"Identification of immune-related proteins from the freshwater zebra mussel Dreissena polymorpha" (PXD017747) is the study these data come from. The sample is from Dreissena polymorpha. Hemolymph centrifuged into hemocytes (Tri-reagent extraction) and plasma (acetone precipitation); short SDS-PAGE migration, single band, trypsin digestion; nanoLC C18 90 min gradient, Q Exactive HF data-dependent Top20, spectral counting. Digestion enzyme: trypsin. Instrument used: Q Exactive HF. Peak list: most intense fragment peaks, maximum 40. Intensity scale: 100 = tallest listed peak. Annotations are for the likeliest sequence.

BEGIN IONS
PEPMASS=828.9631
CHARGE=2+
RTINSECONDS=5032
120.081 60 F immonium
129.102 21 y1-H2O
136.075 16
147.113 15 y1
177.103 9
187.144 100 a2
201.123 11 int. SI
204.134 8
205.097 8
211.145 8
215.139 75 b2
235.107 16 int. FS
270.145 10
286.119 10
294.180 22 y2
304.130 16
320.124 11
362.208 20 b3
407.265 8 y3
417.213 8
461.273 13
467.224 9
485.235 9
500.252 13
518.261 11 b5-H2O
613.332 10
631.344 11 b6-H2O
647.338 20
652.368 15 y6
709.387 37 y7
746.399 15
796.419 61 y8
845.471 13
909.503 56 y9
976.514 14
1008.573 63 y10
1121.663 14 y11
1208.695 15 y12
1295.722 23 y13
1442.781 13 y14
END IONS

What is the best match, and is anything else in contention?
TLFSSIVLSGGSTLFK - very strong

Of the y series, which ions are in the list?
y1, y2, y3, y6, y7, y8, y9, y10, y11, y12, y13 and y14.

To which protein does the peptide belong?
Uncharacterized protein (DPMN_165466, A0A9D4EWX0), residues 293 to 308.

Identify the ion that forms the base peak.
The peak at m/z 187.144 is the ion a2, which here means the first 2 residues (TL), charge 1+, minus CO.